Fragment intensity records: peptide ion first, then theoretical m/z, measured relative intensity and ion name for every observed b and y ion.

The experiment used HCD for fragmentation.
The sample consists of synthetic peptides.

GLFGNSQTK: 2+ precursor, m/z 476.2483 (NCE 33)
147.113	0.06 <y1+>
171.113	0.18 <b2+>
248.160	0.13 <y2+>
318.181	0.01 <b3+>
375.203	0.01 <b4+>
376.219	0.05 <y3+>
391.196	0.08 <y7++>
463.251	0.16 <y4+>
577.294	0.22 <y5+>
634.315	1.00 <y6+>
781.384	0.73 <y7+>

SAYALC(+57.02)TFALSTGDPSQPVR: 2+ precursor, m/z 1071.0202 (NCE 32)
159.076	0.02 <b2+>
175.119	0.07 <y1+>
322.140	0.22 <b3+>
371.240	0.18 <y3+>
393.177	0.22 <b4+>
499.299	0.02 <y4+>
506.261	0.07 <b5+>
586.331	0.01 <y5+>
683.383	1.00 <y6+>
798.410	0.03 <y7+>
855.432	0.09 <y8+>
914.408	0.02 <b8+>
956.480	0.11 <y9+>
985.445	0.02 <b9+>
1043.512	0.34 <y10+>
1098.529	0.01 <b10+>
1156.596	0.22 <y11+>
1227.633	0.19 <y12+>
1374.701	0.11 <y13+>
1475.749	0.11 <y14+>
1635.780	0.12 <y15+>
1748.864	0.03 <y16+>

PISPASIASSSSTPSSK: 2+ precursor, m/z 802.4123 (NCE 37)
147.113	0.15 <y1+>
211.144	0.57 <b2+>
234.145	0.16 <y2+>
298.176	0.46 <b3+>
321.177	0.08 <y3+>
418.230	1.00 <y4+>
519.277	0.14 <y5+>
606.309	0.12 <y6+>
693.341	0.14 <y7+>
780.373	0.18 <y8+>
867.405	0.32 <y9+>
938.443	0.43 <y10+>
1051.527	0.12 <y11+>
1138.559	0.21 <y12+>
1209.596	0.07 <y13+>
1306.649	0.22 <y14+>
1393.681	0.14 <y15+>

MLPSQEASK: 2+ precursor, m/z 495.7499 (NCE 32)
147.113	0.05 <y1+>
234.145	0.03 <y2+>
245.132	0.16 <b2+>
305.182	0.05 <y3+>
373.688	1.00 <y7++>
430.230	0.02 <y8++>
434.225	0.03 <y4+>
562.283	0.07 <y5+>
649.315	0.24 <y6+>
746.368	0.96 <y7+>
859.452	0.03 <y8+>

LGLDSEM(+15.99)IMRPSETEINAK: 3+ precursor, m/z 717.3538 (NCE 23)
147.113	0.11 <y1+>
171.113	0.11 <b2+>
284.197	0.11 <b3+>
399.224	0.16 <b4+>
486.256	0.05 <b5+>
572.801	0.16 <y10++>
581.783	0.19 <b10++>
638.322	0.24 <y11++>
675.367	0.05 <y6+>
694.864	0.12 <y12++>
768.381	0.15 <y13++>
832.903	0.21 <y14++>
876.419	0.59 <y15++>
933.932	1.00 <y16++>
988.495	0.21 <y9+>
990.474	0.30 <y17++>
1018.985	0.60 <y18++>

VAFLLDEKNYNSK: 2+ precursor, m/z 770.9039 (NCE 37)
147.113	0.16 <y1+>
171.113	0.93 <b2+>
234.145	0.31 <y2+>
318.181	1.00 <b3+>
348.188	0.28 <y3+>
431.265	0.13 <b4+>
441.719	0.04 <y7++>
499.233	0.11 <y8++>
511.251	0.31 <y4+>
555.775	0.17 <y9++>
612.317	0.11 <y10++>
625.294	0.50 <y5+>
685.851	0.03 <y11++>
721.370	0.04 <y12++>
753.389	0.31 <y6+>
882.432	0.32 <y7+>
997.458	0.56 <y8+>
1030.557	0.04 <b9+>
1110.543	0.55 <y9+>
1223.627	0.19 <y10+>
1370.695	0.04 <y11+>

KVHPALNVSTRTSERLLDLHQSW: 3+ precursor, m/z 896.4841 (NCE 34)
205.097	0.05 <y1+>
228.171	0.04 <b2+>
292.129	0.02 <y2+>
365.230	0.22 <b3+>
420.188	0.02 <y3+>
557.247	0.04 <y4+>
670.331	0.07 <y5+>
838.963	0.01 <b15++>
914.969	0.02 <y15++>
1009.561	0.07 <b18++>
1021.524	0.03 <y17++>
1078.066	0.05 <y18++>
1113.585	0.08 <y19++>
1162.111	1.00 <y20++>
1167.627	0.02 <y9+>
1230.641	0.06 <y21++>
1280.175	0.02 <y22++>